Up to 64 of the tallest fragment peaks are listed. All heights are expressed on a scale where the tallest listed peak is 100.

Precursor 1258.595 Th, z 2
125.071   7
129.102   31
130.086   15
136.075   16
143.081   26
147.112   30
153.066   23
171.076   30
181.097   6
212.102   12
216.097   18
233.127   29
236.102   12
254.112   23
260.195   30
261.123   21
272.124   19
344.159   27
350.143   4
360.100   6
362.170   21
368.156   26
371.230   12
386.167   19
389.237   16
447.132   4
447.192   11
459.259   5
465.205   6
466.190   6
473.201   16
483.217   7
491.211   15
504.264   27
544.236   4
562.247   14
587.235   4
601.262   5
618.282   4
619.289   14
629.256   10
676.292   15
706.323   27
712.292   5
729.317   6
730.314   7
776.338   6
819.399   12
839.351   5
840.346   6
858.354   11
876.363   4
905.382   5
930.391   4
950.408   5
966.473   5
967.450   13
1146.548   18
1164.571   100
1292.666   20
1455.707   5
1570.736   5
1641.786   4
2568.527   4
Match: (+42.01)-GATNPYTEANYKPTFLSDDELK - 0.90
Modified residues: acetylation on the N-terminus | Calculated monoisotopic mass: 2515.1755 Da | Bonds covered: 15 of 21 | Protein match: Basic helix-loop-helix ARNT-like protein 1 (BMAL1, O00327) | Species: Homo sapiens | Neutral mass: 2515.175 Da | Order not shown by the fragments: G1-A2, Y6-E8, A9-Y11, P13-T14
Marked peaks: y1 = 147.11; y2 = 260.20; y3 = 389.24; y4 = 504.26; y5 = 619.29; y6 = 706.32; y7 = 819.40; y8 = 966.47; y10 = 1164.57; y11 = 1292.67; b2 = 171.08; b3 = 272.12; b4 = 386.17; b5 = 483.22; b8 = 876.36; y1-H2O = 129.10; y1-NH3 = 130.09; y3-H2O = 371.23; y10-H2O = 1146.55; b2-H2O = 153.07; b3-H2O = 254.11; b4-H2O = 368.16; b5-H2O = 465.21; b5-NH3 = 466.19; b6-NH3 = 629.26; b7-H2O = 729.32; b8-H2O = 858.35; b9-NH3 = 930.39; a2 = 143.08; int(NP) = 212.10; int(TN) = 216.10; int(PY-CO) = 233.13; int(PY) = 261.12; int(PYT-H2O) = 344.16; int(DDE) = 360.10; int(PYT) = 362.17; int(SDDE) = 447.13; int(PTFL) = 459.26; int(PYTE) = 491.21; int(PYTEA) = 562.25; int(PYTEAN) = 676.29; imm(Y) = 136.08

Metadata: The sample was taken from Homo sapiens. The peptides result from digestion with trypsin. Instrument = Q Exactive; fragmentation = HCD.